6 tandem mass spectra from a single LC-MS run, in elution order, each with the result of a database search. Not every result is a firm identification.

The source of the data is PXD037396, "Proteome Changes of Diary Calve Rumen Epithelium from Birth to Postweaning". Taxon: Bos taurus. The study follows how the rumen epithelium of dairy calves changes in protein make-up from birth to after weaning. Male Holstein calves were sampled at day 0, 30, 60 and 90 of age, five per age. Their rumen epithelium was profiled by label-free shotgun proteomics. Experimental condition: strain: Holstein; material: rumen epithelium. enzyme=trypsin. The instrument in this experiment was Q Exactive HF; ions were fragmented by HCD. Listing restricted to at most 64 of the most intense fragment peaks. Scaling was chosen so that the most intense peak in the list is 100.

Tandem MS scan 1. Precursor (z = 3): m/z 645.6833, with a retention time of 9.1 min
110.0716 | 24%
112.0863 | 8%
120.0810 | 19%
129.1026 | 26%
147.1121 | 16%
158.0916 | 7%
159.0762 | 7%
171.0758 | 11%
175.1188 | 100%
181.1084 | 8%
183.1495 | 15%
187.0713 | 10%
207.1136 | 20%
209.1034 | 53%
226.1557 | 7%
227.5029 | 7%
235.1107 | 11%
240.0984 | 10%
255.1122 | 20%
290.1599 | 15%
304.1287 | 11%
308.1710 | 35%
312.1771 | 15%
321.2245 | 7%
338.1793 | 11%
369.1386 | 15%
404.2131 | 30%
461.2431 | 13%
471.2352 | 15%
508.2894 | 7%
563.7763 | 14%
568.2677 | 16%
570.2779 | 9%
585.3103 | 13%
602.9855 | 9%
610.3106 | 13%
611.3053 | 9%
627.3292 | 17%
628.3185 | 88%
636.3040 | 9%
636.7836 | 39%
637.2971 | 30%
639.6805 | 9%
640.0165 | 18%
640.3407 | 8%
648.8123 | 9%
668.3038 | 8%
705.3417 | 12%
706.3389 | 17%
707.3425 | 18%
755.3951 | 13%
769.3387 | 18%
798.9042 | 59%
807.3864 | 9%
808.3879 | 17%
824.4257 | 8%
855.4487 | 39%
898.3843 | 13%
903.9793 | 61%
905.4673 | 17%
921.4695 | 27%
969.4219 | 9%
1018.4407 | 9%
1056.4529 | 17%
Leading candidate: KPLSSSSAAPQ(deam)RPITTHR
Estimated confidence: 0.80
Peak identities: 175.1188 -> y1, 903.9793 -> y17^2+, 798.9042 -> y15^2+, 855.4487 -> y16^2+, 110.0716 -> imm H, 207.1136 -> y3^2+, 640.0165 -> prec-17^3+, 312.1771 -> y2, 755.3951 -> y14^2+, 639.6805 -> prec-18^3+, 602.9855 -> y17^3+, 112.0863 -> imm R-17, 321.2245 -> b3-18, 226.1557 -> b2, 158.0916 -> y1-17

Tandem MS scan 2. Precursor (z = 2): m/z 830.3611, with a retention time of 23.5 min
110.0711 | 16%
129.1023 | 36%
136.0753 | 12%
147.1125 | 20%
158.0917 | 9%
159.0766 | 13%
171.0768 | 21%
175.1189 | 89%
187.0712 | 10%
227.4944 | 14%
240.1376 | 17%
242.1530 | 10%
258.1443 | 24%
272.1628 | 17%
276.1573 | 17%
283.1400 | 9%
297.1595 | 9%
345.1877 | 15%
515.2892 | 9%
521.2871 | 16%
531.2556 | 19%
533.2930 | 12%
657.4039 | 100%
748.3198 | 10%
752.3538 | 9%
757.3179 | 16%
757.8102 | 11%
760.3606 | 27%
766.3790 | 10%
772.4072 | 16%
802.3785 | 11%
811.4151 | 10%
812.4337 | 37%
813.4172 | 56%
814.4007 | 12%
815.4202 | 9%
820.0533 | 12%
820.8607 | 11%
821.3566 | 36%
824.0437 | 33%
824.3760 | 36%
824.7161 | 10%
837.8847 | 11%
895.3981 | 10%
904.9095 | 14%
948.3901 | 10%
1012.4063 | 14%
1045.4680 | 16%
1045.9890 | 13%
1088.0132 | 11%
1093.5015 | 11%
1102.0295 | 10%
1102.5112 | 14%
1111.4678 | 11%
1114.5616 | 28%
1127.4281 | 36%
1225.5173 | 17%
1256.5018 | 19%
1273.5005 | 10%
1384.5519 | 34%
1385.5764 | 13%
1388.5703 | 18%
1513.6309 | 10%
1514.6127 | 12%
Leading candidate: TGLYNYYDDEKEK + a sodium ion in place of a proton (+21.982 Da) (site open)
Estimated confidence: 0.90
Peak identities: 821.3566 -> prec-18^2+, 1127.4281 -> b9, 129.1023 -> y1-18, 1384.5519 -> b11, 258.1443 -> y2-18, 147.1125 -> y1, 531.2556 -> b5-18, 1256.5018 -> b10, 1388.5703 -> y10, 276.1573 -> y2, 1225.5173 -> y9, 272.1628 -> b3, 757.3179 -> b12^2+, 1012.4063 -> b8, 159.0766 -> b2, 136.0753 -> imm Y, 533.2930 -> y4, 1111.4678 -> y8, 748.3198 -> b12-18^2+, 948.3901 -> y7, 1513.6309 -> b12, 515.2892 -> y4-18

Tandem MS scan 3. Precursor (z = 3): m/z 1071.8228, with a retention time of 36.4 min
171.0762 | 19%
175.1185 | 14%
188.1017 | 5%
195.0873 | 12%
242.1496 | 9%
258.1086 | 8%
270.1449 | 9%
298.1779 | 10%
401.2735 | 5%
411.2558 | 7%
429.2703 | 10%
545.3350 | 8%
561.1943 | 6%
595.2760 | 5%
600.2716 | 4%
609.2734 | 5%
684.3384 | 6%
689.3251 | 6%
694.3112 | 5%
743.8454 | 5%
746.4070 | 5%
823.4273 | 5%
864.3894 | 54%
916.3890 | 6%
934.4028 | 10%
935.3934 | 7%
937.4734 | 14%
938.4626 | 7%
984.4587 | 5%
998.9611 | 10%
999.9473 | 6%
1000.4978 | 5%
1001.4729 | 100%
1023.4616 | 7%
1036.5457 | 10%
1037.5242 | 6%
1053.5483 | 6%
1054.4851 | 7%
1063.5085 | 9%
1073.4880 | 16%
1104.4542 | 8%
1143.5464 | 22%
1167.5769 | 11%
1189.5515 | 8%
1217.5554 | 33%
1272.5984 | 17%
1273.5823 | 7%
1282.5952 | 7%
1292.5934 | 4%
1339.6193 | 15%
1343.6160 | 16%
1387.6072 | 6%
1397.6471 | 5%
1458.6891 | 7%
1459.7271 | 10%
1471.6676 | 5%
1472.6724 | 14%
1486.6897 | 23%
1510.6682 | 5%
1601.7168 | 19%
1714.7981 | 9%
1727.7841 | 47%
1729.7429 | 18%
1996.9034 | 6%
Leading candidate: GHP(ox)GSP(ox)GPAGSP(ox)GLP(ox)GVP(ox)GSMGDMVNYDEIKR
Estimated confidence: 0.30
Peak identities: 864.3894 -> y15^2+, 1727.7841 -> y15, 1217.5554 -> b14, 1486.6897 -> b17, 171.0762 -> int. P(ox)G, 1339.6193 -> y11, 175.1185 -> y1, 937.4734 -> y7, 195.0873 -> b2, 1167.5769 -> y9, 998.9611 -> y18^2+, 1036.5457 -> y8, 934.4028 -> b11, 270.1449 -> int. P(ox)GV, 258.1086 -> int. P(ox)GS, 1189.5515 -> a14, 545.3350 -> y4, 1104.4542 -> b13, 1458.6891 -> a17, 1282.5952 -> y10, 1996.9034 -> y18, 1387.6072 -> b16, 561.1943 -> int. P(ox)GSMGD, 916.3890 -> b11-18, 823.4273 -> y6, 743.8454 -> b17^2+, 609.2734 -> b14^2+, 694.3112 -> b16^2+, 600.2716 -> b14-18^2+

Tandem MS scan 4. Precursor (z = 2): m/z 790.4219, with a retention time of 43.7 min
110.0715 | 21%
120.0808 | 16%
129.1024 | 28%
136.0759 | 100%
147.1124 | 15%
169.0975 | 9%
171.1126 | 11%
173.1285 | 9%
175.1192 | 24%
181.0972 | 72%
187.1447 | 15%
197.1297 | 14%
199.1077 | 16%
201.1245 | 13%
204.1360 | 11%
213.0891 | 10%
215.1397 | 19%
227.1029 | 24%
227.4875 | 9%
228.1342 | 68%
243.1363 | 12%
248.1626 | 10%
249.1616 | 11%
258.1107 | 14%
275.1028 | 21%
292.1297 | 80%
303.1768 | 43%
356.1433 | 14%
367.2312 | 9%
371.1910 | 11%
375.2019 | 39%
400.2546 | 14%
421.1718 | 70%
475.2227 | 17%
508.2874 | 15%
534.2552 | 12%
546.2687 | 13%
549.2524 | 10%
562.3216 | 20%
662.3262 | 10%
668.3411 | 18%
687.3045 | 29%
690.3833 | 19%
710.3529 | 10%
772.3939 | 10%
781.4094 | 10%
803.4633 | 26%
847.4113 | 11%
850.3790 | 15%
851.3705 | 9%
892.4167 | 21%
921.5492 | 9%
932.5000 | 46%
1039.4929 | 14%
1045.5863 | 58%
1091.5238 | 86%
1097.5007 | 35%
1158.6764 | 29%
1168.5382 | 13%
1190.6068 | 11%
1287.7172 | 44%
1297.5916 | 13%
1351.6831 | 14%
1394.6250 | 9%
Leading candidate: YQEIIELQNSLTK at M+1
Estimated confidence: 0.99
Molecular formula: C70H115N17O24; Theoretical neutral mass: 1577.8301 Da; Order not shown by the fragments: Y1-Q2, N9-L11
Peak identities: 136.0759 -> imm Y, 292.1297 -> b2, 421.1718 -> b3, 1045.5863 -> y9, 932.5000 -> y8, 1287.7172 -> y11, 1158.6764 -> y10, 129.1024 -> y1-18, 803.4633 -> y7, 275.1028 -> b2-17, 562.3216 -> y5, 690.3833 -> y6, 147.1124 -> y1, 534.2552 -> b4, 371.1910 -> int. QEI, 248.1626 -> y2, 781.4094 -> prec-17^2+

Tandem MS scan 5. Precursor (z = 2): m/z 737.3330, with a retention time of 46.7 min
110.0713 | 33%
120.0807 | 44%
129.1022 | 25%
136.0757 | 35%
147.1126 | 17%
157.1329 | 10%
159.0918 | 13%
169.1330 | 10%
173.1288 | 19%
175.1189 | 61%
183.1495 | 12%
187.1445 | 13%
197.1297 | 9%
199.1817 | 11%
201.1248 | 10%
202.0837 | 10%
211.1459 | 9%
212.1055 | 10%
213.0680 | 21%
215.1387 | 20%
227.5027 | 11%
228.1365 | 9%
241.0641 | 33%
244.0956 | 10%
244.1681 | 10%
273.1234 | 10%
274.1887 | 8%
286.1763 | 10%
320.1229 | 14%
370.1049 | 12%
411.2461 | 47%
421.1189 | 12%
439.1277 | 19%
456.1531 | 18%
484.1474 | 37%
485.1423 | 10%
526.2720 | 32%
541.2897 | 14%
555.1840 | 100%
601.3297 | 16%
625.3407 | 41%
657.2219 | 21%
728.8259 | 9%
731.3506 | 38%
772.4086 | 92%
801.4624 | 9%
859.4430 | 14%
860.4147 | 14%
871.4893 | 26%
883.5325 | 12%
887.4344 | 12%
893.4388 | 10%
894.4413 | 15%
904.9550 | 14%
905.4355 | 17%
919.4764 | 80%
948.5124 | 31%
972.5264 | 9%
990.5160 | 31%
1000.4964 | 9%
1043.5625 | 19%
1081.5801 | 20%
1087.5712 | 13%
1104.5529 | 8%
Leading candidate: C(pyrocam)PENAFFVDHVR
Estimated confidence: 0.75
Peak identities: 555.1840 -> b5, 772.4086 -> y6, 919.4764 -> y7, 175.1189 -> y1, 411.2461 -> y3, 120.0807 -> imm F, 625.3407 -> y5, 484.1474 -> b4, 241.0641 -> b2, 110.0713 -> imm H, 526.2720 -> y4, 990.5160 -> y8, 213.0680 -> a2, 456.1531 -> a4, 370.1049 -> b3, 728.8259 -> prec-17^2+, 274.1887 -> y2, 1104.5529 -> y9

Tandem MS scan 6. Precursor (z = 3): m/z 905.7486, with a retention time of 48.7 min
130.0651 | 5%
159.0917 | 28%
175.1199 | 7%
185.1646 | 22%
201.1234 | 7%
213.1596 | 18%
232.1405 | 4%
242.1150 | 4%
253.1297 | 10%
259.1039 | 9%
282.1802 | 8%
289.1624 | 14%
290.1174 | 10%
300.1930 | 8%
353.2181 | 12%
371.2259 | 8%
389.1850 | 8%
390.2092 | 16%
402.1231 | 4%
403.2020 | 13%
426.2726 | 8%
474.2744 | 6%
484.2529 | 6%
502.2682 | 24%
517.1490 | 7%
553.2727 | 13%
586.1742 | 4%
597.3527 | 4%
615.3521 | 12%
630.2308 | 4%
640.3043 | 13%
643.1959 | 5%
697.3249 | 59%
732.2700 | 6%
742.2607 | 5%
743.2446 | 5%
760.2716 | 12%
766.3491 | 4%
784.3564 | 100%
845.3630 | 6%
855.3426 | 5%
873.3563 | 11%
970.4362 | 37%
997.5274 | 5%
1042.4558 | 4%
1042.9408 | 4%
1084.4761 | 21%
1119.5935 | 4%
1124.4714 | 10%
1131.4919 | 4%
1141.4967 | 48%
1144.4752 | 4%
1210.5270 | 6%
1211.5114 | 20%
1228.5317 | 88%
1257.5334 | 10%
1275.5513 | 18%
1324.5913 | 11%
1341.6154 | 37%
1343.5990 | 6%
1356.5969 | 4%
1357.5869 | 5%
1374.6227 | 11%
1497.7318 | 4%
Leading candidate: VLSAMIN(deam)GNDDSGVISGNWSGSYTGGR
Estimated confidence: 0.75
Next best: VLSAMINGN(deam)DDSGVISGNWSGSYTGGR 0.20
Positional isomers that this scan does not fully resolve.
Peak identities (first sequence): 784.3564 -> y8, 1228.5317 -> y12, 697.3249 -> y7, 1141.4967 -> y11, 1341.6154 -> y13, 970.4362 -> y9, 159.0917 -> imm W, 502.2682 -> b5, 185.1646 -> a2, 1084.4761 -> y10, 1211.5114 -> y12-17, 1275.5513 -> b13, 213.1596 -> b2, 390.2092 -> y4, 289.1624 -> y3, 403.2020 -> int. LSAM, 553.2727 -> y5, 640.3043 -> y6, 353.2181 -> b4-18, 615.3521 -> b6, 1324.5913 -> y13-17, 1374.6227 -> b14, 1257.5334 -> b13-18, 290.1174 -> int. SAM, 1124.4714 -> y11-17, 259.1039 -> int. SGN, 300.1930 -> b3, 371.2259 -> b4, 282.1802 -> b3-18, 201.1234 -> int. LS, 175.1199 -> y1, 1210.5270 -> y12-18, 484.2529 -> b5-18, 474.2744 -> a5, 1357.5869 -> b14-17, 402.1231 -> int. N(deam)GND, 1356.5969 -> b14-18, 1131.4919 -> b11, 766.3491 -> y8-18, 232.1405 -> y2